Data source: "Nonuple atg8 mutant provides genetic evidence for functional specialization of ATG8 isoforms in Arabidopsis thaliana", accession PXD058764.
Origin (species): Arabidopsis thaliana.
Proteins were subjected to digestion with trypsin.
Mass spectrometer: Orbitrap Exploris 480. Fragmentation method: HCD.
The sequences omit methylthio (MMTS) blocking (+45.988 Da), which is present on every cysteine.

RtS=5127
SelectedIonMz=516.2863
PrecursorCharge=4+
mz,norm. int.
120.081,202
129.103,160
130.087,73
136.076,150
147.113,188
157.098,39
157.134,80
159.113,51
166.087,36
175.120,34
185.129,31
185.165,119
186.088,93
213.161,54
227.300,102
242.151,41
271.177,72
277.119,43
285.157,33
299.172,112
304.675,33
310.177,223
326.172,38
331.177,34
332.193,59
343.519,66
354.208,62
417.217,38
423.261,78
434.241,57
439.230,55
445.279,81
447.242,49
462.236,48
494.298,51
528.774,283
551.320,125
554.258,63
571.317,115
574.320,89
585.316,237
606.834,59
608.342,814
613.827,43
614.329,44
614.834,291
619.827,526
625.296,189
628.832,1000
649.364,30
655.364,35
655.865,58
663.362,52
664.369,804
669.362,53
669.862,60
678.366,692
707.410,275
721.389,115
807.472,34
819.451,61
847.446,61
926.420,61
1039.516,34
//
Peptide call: RAERPPWYLSVVGGALYK
Chance of being right: 0.98
Chemical formula: C97H148N26O24
Monoisotopic mass: 2061.1160 Da
Precursor mass error: +0.1 ppm
Explained intensity: 62%
Backbone bonds with an ion: 11 of 17
Precursor neutral mass: 2061.116 Da
Termini: one end was not made by the enzyme
Order taken from the database: R1-W7
Fragment matches: y1-H2O at 129.10, y1-NH3 at 130.09, immonium Y at 136.08, y1 at 147.11, int VG at 157.10, int AL-CO at 157.13, int AL at 185.13, int GGA at 186.09, int GAL at 242.15, int VGGA at 285.16, int GGAL at 299.17, y6^2 at 304.68, y2 at 310.18, y3 at 423.26, b7^2 at 447.24, y4 at 494.30, b8^2 at 528.77, y5 at 551.32, b9^2 at 585.32, y6 at 608.34, b10-H2O^2 at 619.83, b10^2 at 628.83, b11-H2O^2 at 669.36, b11-H2O^2 13C at 669.86, b11^2 at 678.37, y7 at 707.41, b8-NH3 at 1039.52